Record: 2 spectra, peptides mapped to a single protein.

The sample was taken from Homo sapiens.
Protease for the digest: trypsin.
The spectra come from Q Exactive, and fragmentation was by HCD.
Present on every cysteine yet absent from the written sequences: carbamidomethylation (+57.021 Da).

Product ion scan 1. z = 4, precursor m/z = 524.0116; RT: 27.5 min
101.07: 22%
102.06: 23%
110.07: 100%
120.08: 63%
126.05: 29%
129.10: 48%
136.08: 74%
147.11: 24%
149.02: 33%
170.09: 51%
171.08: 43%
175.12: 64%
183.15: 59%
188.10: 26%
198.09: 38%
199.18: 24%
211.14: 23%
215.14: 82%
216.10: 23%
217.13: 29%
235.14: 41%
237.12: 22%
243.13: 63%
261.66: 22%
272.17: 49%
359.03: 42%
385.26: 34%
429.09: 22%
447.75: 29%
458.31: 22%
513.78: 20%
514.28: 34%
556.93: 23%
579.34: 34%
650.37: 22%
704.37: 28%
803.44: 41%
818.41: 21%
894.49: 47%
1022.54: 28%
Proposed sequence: QSPLTYEDHGAPFAGHLPR (confidence 0.99)
What each peak is:
101.07: 22% a1
102.06: 23% Imm-E
110.07: 100% Imm-H
120.08: 63% Imm-F
126.05: 29% ?
129.10: 48% ?
136.08: 74% Imm-Y
147.11: 24% ?
149.02: 33% ?
170.09: 51% ?
171.08: 43% ?
175.12: 64% y1
183.15: 59% int. PL-CO
188.10: 26% a2
198.09: 38% b2-H2O
199.18: 24% ?
211.14: 23% int. PL
215.14: 82% int. LT
216.10: 23% b2
217.13: 29% ?
235.14: 41% ?
237.12: 22% ?
243.13: 63% ?
261.66: 22% y4++
272.17: 49% y2
359.03: 42% ?
385.26: 34% y3
429.09: 22% ?
447.75: 29% y8++
458.31: 22% ?
513.78: 20% ?
514.28: 34% ?
556.93: 23% ?
579.34: 34% y5
650.37: 22% y6
704.37: 28% ?
803.44: 41% ?
818.41: 21% ?
894.49: 47% y8
1022.54: 28% y10

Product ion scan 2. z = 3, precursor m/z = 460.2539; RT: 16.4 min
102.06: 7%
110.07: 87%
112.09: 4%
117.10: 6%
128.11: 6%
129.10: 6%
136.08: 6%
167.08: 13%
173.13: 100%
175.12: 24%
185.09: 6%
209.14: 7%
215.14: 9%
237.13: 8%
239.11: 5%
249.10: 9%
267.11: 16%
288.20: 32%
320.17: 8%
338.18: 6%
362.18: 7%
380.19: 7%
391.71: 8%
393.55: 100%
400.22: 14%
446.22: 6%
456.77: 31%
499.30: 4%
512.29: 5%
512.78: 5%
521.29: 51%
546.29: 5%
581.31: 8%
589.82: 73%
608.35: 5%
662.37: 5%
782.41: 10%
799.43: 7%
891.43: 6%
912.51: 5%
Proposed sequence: SIHEIPREELR (confidence 0.99)
What each peak is:
102.06: 7% Imm-E
110.07: 87% Imm-H
112.09: 4% Imm-R-NH3
117.10: 6% ?
128.11: 6% ?
129.10: 6% ?
136.08: 6% ?
167.08: 13% ?
173.13: 100% a2
175.12: 24% y1
185.09: 6% ?
209.14: 7% ?
215.14: 9% ?
237.13: 8% ?
239.11: 5% int. HE-CO
249.10: 9% int. HE-H2O
267.11: 16% int. HE
288.20: 32% y2
320.17: 8% b3-H2O
338.18: 6% b3
362.18: 7% int. IHE-H2O
380.19: 7% int. IHE
391.71: 8% y6-NH3++
393.55: 100% y9+++
400.22: 14% y6++
446.22: 6% ?
456.77: 31% y7++
499.30: 4% ?
512.29: 5% y8-H2O++
512.78: 5% y8-NH3++
521.29: 51% y8++
546.29: 5% y4
581.31: 8% y9-NH3++
589.82: 73% y9++
608.35: 5% ?
662.37: 5% ?
782.41: 10% y6-NH3
799.43: 7% ?
891.43: 6% ?
912.51: 5% ?

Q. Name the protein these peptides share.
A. Nuclear receptor corepressor 2 (NCOR2, Q9Y618).